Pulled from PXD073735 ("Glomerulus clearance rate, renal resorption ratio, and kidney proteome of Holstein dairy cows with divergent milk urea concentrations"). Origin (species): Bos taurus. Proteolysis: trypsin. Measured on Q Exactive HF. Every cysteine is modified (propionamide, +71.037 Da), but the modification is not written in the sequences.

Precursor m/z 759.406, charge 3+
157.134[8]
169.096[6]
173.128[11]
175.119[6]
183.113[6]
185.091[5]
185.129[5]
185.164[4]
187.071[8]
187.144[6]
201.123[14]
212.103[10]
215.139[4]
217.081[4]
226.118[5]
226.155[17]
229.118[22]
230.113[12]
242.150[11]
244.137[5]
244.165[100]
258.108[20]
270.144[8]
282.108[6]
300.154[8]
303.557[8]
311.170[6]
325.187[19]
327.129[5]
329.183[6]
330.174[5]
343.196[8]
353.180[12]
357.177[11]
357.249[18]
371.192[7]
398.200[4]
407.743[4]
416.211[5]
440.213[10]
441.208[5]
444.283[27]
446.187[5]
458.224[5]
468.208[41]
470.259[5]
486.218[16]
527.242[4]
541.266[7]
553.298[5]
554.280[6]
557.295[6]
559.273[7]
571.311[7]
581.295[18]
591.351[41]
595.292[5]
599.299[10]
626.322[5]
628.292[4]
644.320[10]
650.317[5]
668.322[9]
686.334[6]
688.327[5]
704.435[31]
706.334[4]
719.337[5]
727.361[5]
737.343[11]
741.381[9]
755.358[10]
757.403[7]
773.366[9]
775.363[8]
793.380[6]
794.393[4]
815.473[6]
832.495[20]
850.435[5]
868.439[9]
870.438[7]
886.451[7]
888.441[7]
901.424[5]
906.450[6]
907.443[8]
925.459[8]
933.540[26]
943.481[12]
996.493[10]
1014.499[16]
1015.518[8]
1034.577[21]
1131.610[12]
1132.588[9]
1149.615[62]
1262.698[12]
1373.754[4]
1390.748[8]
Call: EGALDLSSLGAIDTTQLFSLPK - 0.99
Chemical formula: C101H166N24O35
Monoisotopic mass: 2275.1947 Da
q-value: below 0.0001
Measured neutral mass: 2275.196 Da
Order not shown by the fragments: E1-G2, P21-K22
Annotated peaks:
mz,ion
157.13,internal-AL-CO
173.13,internal-LS-CO
183.11,internal-LS-H2O
185.13,internal-AL
187.07,b2
201.12,internal-LS
217.08,internal-DT
226.16,y2-H2O
229.12,internal-LD
230.11,a3
242.15,internal-QL
244.17,y2
258.11,b3
300.15,internal-ALD
329.18,internal-SLGA
343.20,a4
353.18,b4-H2O
357.18,internal-GALD
357.25,y3
371.19,b4
407.74,y7-H2O++
444.28,y4
446.19,internal-DTTQ
458.22,a5
468.21,b5-H2O
486.22,b5
571.31,a6
581.30,b6-H2O
591.35,y5
599.30,b6
668.32,b7-H2O
686.33,b7
704.44,y6
755.36,b8-H2O
773.37,b8
815.47,y7-NH3
832.50,y7
868.44,b9-H2O
886.45,b9
925.46,b10-H2O
933.54,y8
943.48,b10
996.49,b11-H2O
1014.50,b11
1034.58,y9
1131.61,y10-H2O
1132.59,y10-NH3
1149.62,y10
1262.70,y11
1390.75,y13